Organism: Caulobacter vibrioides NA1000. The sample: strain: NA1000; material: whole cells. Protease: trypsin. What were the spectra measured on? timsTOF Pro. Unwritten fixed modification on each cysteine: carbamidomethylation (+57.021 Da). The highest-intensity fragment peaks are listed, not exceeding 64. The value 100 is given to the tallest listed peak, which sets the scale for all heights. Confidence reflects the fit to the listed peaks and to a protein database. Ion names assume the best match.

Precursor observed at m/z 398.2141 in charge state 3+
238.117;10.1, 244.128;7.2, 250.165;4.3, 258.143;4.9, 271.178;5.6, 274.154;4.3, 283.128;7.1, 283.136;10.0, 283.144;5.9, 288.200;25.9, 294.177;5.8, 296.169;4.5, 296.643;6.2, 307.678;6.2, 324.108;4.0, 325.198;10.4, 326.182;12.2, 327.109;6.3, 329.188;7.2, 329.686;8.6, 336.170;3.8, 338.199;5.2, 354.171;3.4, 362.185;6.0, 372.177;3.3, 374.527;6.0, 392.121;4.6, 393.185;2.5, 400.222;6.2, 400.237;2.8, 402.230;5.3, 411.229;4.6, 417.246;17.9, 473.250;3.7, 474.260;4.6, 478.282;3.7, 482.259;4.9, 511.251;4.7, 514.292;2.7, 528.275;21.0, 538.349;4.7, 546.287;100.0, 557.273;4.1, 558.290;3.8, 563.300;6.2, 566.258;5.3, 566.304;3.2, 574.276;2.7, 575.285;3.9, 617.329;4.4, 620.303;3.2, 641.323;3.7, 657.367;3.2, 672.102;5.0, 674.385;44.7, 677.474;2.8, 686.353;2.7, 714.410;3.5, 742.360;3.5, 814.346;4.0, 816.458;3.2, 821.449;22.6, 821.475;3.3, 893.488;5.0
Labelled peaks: 288.20 is y2 +LR, 417.25 is y3 +E, 546.29 is y4 +E, 674.39 is y5 +K, 821.45 is y6 +F, 411.23 is y6²⁺, 482.26 is y8²⁺ +AA, 271.18 is y2-NH3, 400.22 is y3-NH3, 528.28 is y4-H2O, 657.37 is y5-NH3, 329.19 is y5-NH3²⁺, 402.23 is y6-H2O²⁺, 283.14 is b3-H2O, 354.17 is b4-H2O, 244.13 is internal TAA, 258.14 is internal KE, 372.18 is internal EEL
ID: QTAAFKEELR
Certainty: almost certain
Next best: none found
Intensity explained: 56%
Bond coverage: 6 of 9
Protein match: Chromosomal replication initiator protein DnaA (dnaA, B8GWW5)
Protein positions: 235-244
Protein's organism: Caulobacter vibrioides
Observed mass: 1191.620 Da